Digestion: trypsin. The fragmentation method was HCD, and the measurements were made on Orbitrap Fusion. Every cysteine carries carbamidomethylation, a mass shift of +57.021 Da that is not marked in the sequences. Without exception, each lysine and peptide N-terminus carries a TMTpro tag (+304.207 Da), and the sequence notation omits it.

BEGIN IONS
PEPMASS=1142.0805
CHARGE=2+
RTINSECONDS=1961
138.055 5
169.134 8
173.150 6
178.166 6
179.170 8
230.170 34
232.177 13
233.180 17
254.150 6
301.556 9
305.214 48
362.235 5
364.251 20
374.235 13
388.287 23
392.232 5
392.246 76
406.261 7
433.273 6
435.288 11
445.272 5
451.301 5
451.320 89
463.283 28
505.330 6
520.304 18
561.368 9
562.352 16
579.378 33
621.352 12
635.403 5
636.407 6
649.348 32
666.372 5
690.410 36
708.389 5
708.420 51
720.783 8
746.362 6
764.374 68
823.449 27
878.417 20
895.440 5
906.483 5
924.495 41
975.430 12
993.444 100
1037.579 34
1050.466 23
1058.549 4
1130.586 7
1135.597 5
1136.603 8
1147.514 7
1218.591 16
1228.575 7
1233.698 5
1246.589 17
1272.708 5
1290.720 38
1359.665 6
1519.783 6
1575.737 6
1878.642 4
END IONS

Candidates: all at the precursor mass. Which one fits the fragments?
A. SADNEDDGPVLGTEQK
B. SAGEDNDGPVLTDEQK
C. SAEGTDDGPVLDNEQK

SAGEDNDGPVLTDEQK, candidate B. Number of matched b and y ions: 6 for A, 21 for B and 7 for C.

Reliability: very strong
Labelled peaks:
- b7, 993.44
- y1, 451.32
- b1, 392.25
- b5, 764.37
- y3, 708.42
- whole tag, 305.21
- y5, 924.50
- y9, 1290.72
- y3-H2O, 690.41
- y6, 1037.58
- y2, 579.38
- b4, 649.35
- b2, 463.28
- y4, 823.45
- b8, 1050.47
- a1, 364.25
- b6, 878.42
- b3, 520.30
- b10, 1246.59
- a10, 1218.59
- y2-NH3, 562.35
- a4, 621.35
- b7-H2O, 975.43
- a2, 435.29
- y2-H2O, 561.37
- b10-H2O, 1228.58
- b9, 1147.51
- y11, 1519.78
- b5-H2O, 746.36
- b11, 1359.67
- b13, 1575.74
- GPV internal, 254.15
- y9-H2O, 1272.71
- b2-H2O, 445.27
- y5-H2O, 906.48
- y8, 1233.70